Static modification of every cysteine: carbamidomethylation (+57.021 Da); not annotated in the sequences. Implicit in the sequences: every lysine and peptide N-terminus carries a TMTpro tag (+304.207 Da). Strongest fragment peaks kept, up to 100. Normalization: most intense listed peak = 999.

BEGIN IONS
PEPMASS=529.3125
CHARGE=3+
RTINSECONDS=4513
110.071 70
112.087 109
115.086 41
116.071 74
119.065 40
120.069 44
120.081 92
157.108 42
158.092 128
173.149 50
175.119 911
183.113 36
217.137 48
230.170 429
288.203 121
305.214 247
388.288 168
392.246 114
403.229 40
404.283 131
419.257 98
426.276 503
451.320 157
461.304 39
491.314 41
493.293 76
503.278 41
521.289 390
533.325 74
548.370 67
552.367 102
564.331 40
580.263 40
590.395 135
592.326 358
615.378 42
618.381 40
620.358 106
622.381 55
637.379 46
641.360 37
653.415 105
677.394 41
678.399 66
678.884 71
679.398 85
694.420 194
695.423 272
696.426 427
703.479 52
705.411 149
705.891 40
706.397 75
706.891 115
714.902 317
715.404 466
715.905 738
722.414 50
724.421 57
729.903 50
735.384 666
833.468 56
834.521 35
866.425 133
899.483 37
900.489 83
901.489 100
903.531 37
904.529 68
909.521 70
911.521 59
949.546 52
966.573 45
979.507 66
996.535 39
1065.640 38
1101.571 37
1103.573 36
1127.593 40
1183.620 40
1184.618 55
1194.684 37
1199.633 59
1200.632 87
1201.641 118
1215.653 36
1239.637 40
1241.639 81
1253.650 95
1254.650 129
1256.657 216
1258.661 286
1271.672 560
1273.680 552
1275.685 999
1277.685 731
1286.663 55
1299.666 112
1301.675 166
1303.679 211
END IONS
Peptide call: DTVDIMKR
Certainty: 70%
Precursor neutral mass: 1584.916 Da
Ions assigned:
y(1): 175.119
y(4)²⁺: 426.276
y(5): 966.573
y(6): 1065.640
y(6)²⁺: 533.325
b(2): 521.289
b(3): 620.358
b(4): 735.384
b(6): 979.507
y(1)-H2O: 157.108
y(1)-NH3: 158.092
y(2)-NH3: 590.395
y(4)-NH3: 834.521
y(5)-NH3: 949.546
b(2)-H2O: 503.278
a(1): 392.246
a(2): 493.293
Imm-R-NH3: 112.087
cleaved tag: 305.214

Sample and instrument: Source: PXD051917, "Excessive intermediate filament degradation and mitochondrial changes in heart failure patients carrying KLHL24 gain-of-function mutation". The material is from Homo sapiens. The digest was prepared with trypsin. Instrument: Orbitrap Exploris 480; fragmentation: HCD.